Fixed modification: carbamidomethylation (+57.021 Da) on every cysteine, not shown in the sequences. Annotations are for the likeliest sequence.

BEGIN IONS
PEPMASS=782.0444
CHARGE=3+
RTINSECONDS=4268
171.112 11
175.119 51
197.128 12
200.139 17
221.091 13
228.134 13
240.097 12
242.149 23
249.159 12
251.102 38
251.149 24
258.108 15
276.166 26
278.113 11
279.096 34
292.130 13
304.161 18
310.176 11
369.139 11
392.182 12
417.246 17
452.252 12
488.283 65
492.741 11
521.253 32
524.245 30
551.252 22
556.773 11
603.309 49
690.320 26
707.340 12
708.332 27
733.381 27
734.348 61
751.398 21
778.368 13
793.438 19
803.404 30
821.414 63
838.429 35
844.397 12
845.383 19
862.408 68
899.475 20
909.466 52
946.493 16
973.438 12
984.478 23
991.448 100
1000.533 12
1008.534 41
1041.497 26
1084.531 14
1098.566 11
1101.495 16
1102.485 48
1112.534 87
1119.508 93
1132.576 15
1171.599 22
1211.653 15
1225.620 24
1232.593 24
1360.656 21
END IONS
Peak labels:
  175.119 y1
  221.091 YG internal
  240.097 QE-H2O internal
  242.149 IQ internal
  251.149 b2
  258.108 QE internal
  292.130 YGA internal
  304.161 y2
  417.246 y3
  488.283 y4
  492.741 b9++
  521.253 b10++
  524.245 b5
  551.252 y9-H2O++
  556.773 b11++
  603.309 y5
  690.320 b7-H2O
  708.332 b7
  734.348 y6
  803.404 b8-H2O
  821.414 b8
  844.397 y7-H2O
  845.383 y7-NH3
  862.408 y7
  973.438 y8-H2O
  984.478 b9
  991.448 y8
  1041.497 b10
  1101.495 y9-H2O
  1102.485 y9-NH3
  1112.534 b11
  1119.508 y9
  1225.620 b12
  1232.593 y10
  1360.656 y12
Shortlist:
* LHTGDPSLYGAIQEQMDALER | 99%
Modifications: none | Chemical formula: C100H158N28O35S | Calculated monoisotopic mass: 2343.1165 Da | Precursor error: -2.2 ppm | Share of listed intensity explained: 68% | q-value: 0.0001 | Observed mass: 2343.111 Da | Order not shown by the fragments: L1-H2, T3-D5, P6-S7
Looks chimeric with: NISSRPVAWSIWNVTQLDTR, charge 3, m/z 781.75; its peaks: b2 228.134, y2 276.166, y6 733.381, y8 946.493, b10 1098.566, y9 1132.576, b11 1211.653

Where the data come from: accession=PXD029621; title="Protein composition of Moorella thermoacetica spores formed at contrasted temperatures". Sample origin: Moorella thermoacetica ATCC 39073. Conditions of this sample: strain: ATCC 39073; material: spores; treatment: sporulation at 55 °C; medium: meat liver agar; extract: total spore protein extract. Peptides were generated by digestion with trypsin. Instrument: Exactive Plus (fragmentation by HCD).